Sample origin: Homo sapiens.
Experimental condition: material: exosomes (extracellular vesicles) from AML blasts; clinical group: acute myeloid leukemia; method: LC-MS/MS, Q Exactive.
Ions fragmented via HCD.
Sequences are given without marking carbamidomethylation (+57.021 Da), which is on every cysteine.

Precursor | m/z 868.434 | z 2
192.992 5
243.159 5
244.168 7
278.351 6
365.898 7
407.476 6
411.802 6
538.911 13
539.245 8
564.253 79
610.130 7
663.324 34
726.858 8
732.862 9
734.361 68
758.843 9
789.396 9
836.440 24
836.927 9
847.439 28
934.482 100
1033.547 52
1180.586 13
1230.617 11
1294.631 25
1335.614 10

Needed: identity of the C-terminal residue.
Arginine (R)

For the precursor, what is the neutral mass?
Evaluating 2 × (m/z − 1.00728) gives 1734.853 Da.

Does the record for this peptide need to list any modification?
Modified: yes (oxidation on M6).

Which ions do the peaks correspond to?
- 539.245: b5-17
- 564.253: y5
- 663.324: y6
- 734.361: y7
- 847.439: y8
- 934.482: y9
- 1033.547: y10
- 1180.586: y11
- 1294.631: y12

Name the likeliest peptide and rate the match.
IAEQNM(ox)VSIAVGCATR
Posterior probability: 99%

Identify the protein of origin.
Transketolase (TKT, P29401), residues 364 to 379.